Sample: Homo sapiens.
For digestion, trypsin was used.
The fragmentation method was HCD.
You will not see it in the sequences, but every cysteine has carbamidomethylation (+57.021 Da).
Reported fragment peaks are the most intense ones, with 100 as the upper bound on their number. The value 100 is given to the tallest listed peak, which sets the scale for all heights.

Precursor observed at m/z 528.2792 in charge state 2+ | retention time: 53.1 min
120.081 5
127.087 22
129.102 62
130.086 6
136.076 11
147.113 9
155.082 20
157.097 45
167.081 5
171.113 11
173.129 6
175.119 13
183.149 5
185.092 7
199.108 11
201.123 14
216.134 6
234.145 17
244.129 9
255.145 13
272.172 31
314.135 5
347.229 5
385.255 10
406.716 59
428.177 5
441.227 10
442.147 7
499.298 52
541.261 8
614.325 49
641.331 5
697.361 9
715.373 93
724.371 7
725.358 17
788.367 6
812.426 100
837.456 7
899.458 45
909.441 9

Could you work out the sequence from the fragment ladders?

Precursor m/z 528.2792 at 2+ works out to 1054.544 Da neutral mass.

Start at 19.018 (water plus a proton) and follow the y series from the C-terminus:
y1 175.119: +156.101 = R
y2 272.172: +97.053 = P
y3 385.255: +113.083 = L/I
y4 499.298: +114.043 = N
y5 614.325: +115.027 = D
y6 715.373: +101.048 = T
y7 812.426: +97.053 = P
y8 899.458: +87.032 = S
Spacing between the final y ion and MH+: 156.09 = a mass that would fit R, or G + V

The b ions, taken from the N-terminus, build up from a proton (1.007):
b ion 157.097: +156.090 = a mass that would fit R, or G + V
b ion 244.129: +87.032 = S

That gives (156.090 Da)SPTDNLPR; these steps do not settle the rest. Any L could be I.

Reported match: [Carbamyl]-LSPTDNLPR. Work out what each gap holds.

[Carbamyl]-L accounts for the 156.090 gap (calc. 156.090).
Calculated mass 1054.541 Da; observed 1054.544 Da.

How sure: 99%
Assignments: 812.426: y7, 715.373: y6, 129.102: a1, 406.716: y7++, 499.298: y4, 614.325: y5, 899.458: y8, 157.097: b1, 272.172: y2, 255.145: y2-NH3, 175.119: y1, 171.113: internal-PT-CO, 199.108: internal-PT, 441.227: y8-H2O++, 385.255: y3, 244.129: b2, 697.361: y6-H2O, 541.261: internal-PTDNL, 185.092: internal-SP, 216.134: a2, 314.135: internal-PTD, 167.081: internal-SP-H2O, 428.177: internal-PTDN